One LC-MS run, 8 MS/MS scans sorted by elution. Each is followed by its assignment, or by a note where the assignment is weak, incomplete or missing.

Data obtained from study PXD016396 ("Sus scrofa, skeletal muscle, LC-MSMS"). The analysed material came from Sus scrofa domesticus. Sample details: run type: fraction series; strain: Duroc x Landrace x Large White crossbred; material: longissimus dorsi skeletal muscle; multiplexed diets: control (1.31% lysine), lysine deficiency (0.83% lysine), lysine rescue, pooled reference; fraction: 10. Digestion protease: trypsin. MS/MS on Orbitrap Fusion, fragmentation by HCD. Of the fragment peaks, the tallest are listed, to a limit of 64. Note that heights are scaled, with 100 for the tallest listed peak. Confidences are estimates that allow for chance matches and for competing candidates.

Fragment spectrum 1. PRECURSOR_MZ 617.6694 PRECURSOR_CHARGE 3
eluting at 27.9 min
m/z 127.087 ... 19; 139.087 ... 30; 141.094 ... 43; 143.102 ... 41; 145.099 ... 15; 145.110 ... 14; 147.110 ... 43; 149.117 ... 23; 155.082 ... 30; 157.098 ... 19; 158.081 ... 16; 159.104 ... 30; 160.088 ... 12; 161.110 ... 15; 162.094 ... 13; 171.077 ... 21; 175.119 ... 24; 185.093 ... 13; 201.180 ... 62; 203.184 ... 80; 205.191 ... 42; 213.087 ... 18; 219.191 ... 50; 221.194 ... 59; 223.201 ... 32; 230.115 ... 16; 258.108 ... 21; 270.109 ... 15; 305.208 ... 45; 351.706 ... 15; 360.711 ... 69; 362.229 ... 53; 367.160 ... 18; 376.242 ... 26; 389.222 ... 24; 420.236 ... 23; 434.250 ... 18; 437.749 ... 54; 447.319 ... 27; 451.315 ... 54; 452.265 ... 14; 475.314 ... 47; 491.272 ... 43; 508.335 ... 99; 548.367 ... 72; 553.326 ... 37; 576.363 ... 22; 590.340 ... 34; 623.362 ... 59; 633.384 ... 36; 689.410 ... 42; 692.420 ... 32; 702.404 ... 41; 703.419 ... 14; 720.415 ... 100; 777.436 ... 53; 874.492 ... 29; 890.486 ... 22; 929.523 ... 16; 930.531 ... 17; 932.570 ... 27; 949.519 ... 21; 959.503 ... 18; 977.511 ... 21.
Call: [iTRAQ8plex]-GLTGSP[Oxidation]GSPGPDGK[iTRAQ8plex]
Match confidence: 0.70
Other contenders: another sequence or form (0.30)
Fragment annotation: y1 at 451.32, y2 at 508.34, y3 at 623.36, y4(2+) at 360.71, y5 at 777.44, y5(2+) at 389.22, y6 at 874.49, y6(2+) at 437.75, b1 at 362.23, b2 at 475.31, b3 at 576.36, b4 at 633.38, b5 at 720.42, b7 at 890.49, b8 at 977.51, y4-H2O(2+) at 351.71, b5-H2O at 702.40, b8-H2O at 959.50, a2 at 447.32, a3 at 548.37, a5 at 692.42, a8 at 949.52, internal PG-CO at 127.09, internal PG at 155.08, internal P[Oxidation]G at 171.08, internal PD at 213.09, internal GSP[Oxidation] at 258.11, internal GPD at 270.11, internal PGPD at 367.16

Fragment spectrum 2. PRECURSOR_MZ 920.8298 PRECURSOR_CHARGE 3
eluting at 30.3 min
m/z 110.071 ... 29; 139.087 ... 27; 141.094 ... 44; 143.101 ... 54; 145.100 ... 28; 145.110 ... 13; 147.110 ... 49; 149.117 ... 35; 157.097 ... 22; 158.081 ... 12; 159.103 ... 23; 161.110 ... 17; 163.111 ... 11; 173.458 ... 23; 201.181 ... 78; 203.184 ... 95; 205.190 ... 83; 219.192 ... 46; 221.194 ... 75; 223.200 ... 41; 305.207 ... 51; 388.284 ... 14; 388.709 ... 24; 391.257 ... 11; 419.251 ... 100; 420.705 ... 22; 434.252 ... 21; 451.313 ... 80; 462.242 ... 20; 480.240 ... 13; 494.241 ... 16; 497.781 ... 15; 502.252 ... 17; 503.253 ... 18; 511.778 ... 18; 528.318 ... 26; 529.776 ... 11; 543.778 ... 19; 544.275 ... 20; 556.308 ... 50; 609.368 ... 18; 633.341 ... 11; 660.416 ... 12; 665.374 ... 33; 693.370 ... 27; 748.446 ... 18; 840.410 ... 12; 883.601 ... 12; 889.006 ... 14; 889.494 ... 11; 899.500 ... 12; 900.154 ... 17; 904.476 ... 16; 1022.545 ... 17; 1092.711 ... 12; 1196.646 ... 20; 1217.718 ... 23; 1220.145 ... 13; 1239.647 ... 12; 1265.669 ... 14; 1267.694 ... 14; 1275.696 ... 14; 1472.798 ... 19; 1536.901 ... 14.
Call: [iTRAQ8plex]-NHHM[Oxidation]FVLEQEEYK[iTRAQ8plex]K[iTRAQ8plex]
Match confidence: 0.99
Elemental formula: C103[13C]21H194N31[15N]3O34S | Error: -5.7 ppm | Cleavages seen: 8 of 13
Fragment annotation: y1 at 451.31, y2 at 883.60, b1 at 419.25, b2 at 556.31, b3 at 693.37, b4 at 840.41, b4(2+) at 420.71, b5(2+) at 494.24, b6(2+) at 543.78, b6-CH4SO at 1022.55, a1 at 391.26, a2 at 528.32, a3 at 665.37, p-CH4SO(3+) at 899.50, imm. H at 110.07, b6(2+) iso1 at 544.28

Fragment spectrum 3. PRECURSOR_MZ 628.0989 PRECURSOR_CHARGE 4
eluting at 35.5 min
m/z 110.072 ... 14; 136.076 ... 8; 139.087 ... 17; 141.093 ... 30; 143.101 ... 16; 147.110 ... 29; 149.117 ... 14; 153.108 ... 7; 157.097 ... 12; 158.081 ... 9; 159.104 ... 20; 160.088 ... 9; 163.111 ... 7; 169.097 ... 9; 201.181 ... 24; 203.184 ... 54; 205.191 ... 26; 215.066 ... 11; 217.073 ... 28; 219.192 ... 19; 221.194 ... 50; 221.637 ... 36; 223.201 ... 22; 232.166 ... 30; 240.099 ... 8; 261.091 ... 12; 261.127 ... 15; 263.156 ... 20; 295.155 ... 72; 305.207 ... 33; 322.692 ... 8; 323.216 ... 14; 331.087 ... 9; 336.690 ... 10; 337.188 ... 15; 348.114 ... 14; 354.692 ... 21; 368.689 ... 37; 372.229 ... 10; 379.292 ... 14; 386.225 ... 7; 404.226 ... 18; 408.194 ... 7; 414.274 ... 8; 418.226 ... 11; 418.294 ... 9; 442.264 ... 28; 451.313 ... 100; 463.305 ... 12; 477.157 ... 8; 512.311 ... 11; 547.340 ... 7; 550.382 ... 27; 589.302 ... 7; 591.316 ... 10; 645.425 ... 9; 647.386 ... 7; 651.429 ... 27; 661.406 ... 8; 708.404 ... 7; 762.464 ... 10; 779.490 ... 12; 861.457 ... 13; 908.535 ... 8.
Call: no confident match

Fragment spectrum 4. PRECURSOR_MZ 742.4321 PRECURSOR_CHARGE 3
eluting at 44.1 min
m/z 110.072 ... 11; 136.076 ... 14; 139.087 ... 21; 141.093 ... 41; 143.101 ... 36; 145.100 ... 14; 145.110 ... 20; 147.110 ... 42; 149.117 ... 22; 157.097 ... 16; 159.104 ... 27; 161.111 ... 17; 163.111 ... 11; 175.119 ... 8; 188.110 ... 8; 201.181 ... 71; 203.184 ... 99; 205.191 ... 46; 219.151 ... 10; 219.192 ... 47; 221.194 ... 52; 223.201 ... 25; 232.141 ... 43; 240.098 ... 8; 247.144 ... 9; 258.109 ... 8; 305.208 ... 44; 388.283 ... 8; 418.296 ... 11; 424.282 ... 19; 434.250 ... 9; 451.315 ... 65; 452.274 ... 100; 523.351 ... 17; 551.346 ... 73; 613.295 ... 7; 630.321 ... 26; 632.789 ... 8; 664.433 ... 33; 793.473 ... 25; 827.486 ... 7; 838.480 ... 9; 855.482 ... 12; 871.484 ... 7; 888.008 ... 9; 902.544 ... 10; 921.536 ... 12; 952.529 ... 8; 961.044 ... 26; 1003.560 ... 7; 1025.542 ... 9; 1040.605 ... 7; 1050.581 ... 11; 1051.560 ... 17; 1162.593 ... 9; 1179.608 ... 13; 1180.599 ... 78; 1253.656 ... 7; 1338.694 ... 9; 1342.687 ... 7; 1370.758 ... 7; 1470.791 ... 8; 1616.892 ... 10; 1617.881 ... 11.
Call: [iTRAQ8plex]-FVLEQEEYK[iTRAQ8plex]K[iTRAQ8plex]
Match confidence: 0.99
Elemental formula: C82[13C]21H165N22[15N]3O28 | Error: -5.7 ppm | Cleavages seen: 9 of 9
Fragment annotation: y1 at 451.32, b1 at 452.27, b2 at 551.35, b3 at 664.43, b4 at 793.47, b5 at 921.54, b6 at 1050.58, b7 at 1179.61, b8 at 1342.69, b9(2+) at 888.01, b7-NH3 at 1162.59, a1 at 424.28, a2 at 523.35, imm. Y at 136.08

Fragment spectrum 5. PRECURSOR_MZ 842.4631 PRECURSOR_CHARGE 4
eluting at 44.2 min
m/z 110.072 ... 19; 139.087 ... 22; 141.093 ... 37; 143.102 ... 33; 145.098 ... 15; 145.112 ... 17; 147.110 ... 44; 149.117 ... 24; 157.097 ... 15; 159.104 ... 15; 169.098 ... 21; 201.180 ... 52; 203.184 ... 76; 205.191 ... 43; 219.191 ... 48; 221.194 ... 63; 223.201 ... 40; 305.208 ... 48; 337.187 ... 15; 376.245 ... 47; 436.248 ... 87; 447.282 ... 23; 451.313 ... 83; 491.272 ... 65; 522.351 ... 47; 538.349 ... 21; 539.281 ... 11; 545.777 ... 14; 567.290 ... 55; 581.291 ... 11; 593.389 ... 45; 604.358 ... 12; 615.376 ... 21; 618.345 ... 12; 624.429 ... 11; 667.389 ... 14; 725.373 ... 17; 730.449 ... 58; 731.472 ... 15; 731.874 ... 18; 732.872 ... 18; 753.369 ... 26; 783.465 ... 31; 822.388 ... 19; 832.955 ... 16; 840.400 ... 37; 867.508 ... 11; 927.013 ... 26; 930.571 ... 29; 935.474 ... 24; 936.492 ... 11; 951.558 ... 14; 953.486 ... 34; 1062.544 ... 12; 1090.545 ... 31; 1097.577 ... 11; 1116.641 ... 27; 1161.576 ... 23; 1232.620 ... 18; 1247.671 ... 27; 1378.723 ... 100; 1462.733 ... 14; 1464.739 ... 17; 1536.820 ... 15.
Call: [iTRAQ8plex]-AAPAPAPAPAPAPEPPK[iTRAQ8plex]EPEFDASK[iTRAQ8plex] selected as M+1
Match confidence: 0.90
Elemental formula: C133[13C]21H241N36[15N]3O44 | Cleavages seen: 10 of 24
Fragment annotation: y1 at 451.31, y2 at 538.35, y5(2+) at 436.25, y7 at 1097.58, y11(2+) at 927.01, y11(3+) at 618.35, b1 at 376.25, b2 at 447.28, b4 at 615.38, b6 at 783.47, b8 at 951.56

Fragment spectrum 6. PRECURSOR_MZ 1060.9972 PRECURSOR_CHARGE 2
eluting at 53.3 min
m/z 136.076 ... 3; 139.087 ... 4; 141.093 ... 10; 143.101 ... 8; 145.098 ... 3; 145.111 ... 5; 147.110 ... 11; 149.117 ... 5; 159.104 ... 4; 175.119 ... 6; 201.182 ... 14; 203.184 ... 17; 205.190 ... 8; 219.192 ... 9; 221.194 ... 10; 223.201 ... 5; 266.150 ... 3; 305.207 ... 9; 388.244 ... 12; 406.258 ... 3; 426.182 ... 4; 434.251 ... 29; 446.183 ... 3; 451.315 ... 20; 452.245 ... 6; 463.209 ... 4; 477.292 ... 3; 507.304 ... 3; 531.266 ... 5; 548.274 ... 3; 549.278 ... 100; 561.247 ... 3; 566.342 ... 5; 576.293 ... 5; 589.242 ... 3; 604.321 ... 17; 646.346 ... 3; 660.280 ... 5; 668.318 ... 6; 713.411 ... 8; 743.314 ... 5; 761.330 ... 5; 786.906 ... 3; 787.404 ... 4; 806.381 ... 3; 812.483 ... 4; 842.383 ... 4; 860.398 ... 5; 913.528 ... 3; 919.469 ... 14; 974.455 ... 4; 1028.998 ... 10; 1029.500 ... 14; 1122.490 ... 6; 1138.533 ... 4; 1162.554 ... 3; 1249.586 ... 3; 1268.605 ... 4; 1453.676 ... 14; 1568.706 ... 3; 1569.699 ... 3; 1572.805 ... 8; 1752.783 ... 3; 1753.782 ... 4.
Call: [iTRAQ8plex]-M[Oxidation]TN[Deamidated]GFSGADLTEIC[Carbamidomethyl]QR
Match confidence: 0.90
Elemental formula: C80[13C]7H141N24[15N]O32S2 | Error: -1.1 ppm | Cleavages seen: 10 of 15
Fragment annotation: y1 at 175.12, y3 at 463.21, y4 at 576.29, y6 at 806.38, y7 at 919.47, y10 at 1162.55, y11 at 1249.59, y13 at 1453.68, y14 at 1568.71, b1 at 452.25, b3 at 668.32, y3-NH3 at 446.18, b9-CH4SO at 1138.53, p-CH4SO(2+) at 1029.00, p-CH4SO(2+) iso1 at 1029.50, y14 iso1 at 1569.70

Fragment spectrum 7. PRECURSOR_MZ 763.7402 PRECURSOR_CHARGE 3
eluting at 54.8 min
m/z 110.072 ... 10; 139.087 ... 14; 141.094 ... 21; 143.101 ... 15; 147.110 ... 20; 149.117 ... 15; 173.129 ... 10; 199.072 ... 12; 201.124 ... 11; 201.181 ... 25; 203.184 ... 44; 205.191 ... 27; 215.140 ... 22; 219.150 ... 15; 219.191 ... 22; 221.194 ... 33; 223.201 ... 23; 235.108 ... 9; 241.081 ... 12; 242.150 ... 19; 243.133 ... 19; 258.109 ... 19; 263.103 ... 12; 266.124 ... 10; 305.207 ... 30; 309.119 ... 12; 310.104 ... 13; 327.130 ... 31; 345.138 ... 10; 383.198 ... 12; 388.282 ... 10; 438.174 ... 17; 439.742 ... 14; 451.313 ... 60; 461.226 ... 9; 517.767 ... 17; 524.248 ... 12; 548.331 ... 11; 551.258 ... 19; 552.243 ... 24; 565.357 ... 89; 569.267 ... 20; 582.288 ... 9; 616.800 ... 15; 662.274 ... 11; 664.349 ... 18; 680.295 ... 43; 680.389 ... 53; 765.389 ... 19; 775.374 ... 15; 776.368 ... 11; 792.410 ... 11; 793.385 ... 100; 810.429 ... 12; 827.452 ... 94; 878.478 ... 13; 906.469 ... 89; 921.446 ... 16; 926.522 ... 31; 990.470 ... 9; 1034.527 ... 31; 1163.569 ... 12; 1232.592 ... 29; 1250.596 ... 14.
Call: LEGDHQLLQESLVFDNK[iTRAQ8plex]
Match confidence: 0.99
Elemental formula: C94[13C]7H161N26[15N]O33 | Error: +1.4 ppm | Cleavages seen: 13 of 16
Fragment annotation: y1 at 451.31, y2 at 565.36, y3 at 680.39, y4 at 827.45, y5 at 926.52, b2 at 243.13, b5 at 552.24, b6 at 680.30, b7 at 793.39, b8 at 906.47, b9 at 1034.53, b9(2+) at 517.77, b10 at 1163.57, b10(2+) at 582.29, b11 at 1250.60, y2-NH3 at 548.33, y4-NH3 at 810.43, b7-H2O at 775.37, b7-NH3 at 776.37, b11-H2O at 1232.59, b11-H2O(2+) at 616.80, a2 at 215.14, a5 at 524.25, a7 at 765.39, a8 at 878.48, internal SL-CO at 173.13, internal SL at 201.12, internal FD-CO at 235.11, internal QL at 242.15, internal QE at 258.11, internal FD at 263.10, internal HQ at 266.12, internal QES-H2O at 327.13, internal QES at 345.14, internal GDHQ at 438.17, imm. H at 110.07

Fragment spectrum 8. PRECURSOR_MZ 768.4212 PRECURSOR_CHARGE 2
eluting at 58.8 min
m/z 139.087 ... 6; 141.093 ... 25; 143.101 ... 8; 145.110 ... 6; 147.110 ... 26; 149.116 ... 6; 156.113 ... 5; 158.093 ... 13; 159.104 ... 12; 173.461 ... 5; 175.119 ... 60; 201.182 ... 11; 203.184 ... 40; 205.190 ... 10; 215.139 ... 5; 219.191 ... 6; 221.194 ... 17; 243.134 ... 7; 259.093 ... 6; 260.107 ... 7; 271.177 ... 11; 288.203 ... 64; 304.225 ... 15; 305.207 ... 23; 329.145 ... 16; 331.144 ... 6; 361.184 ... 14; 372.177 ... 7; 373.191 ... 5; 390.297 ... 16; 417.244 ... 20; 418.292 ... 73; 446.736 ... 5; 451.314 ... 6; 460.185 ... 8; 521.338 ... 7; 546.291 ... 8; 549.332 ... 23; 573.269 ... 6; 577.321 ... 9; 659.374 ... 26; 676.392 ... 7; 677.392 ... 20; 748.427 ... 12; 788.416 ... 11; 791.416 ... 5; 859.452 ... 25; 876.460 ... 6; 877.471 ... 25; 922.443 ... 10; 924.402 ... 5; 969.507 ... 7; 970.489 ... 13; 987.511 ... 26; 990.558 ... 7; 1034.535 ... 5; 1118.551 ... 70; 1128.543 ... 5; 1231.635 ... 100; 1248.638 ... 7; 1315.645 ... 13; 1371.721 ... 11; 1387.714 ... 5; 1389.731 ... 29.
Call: [iTRAQ8plex]-LMQAEIEELR
Match confidence: 0.99
Elemental formula: C59[13C]7H114N17[15N]O21S | Error: -3.5 ppm | Cleavages seen: 9 of 9
Fragment annotation: y1 at 175.12, y2 at 288.20, y3 at 417.24, y4 at 546.29, y5 at 659.37, y6 at 788.42, y7 at 859.45, y8 at 987.51, y9 at 1118.55, b1 at 418.29, b2 at 549.33, b3 at 677.39, b4 at 748.43, b5 at 877.47, b6 at 990.56, b8 at 1248.64, y1-NH3 at 158.09, y2-NH3 at 271.18, y8-H2O at 969.51, y8-NH3 at 970.49, b8-NH3 at 1231.64, a1 at 390.30, a2 at 521.34, internal EI-CO at 215.14, internal EI at 243.13, internal EE at 259.09, internal MQ at 260.11, internal QAE at 329.15, internal MQA at 331.14, internal EIE at 372.18, internal MQAE at 460.19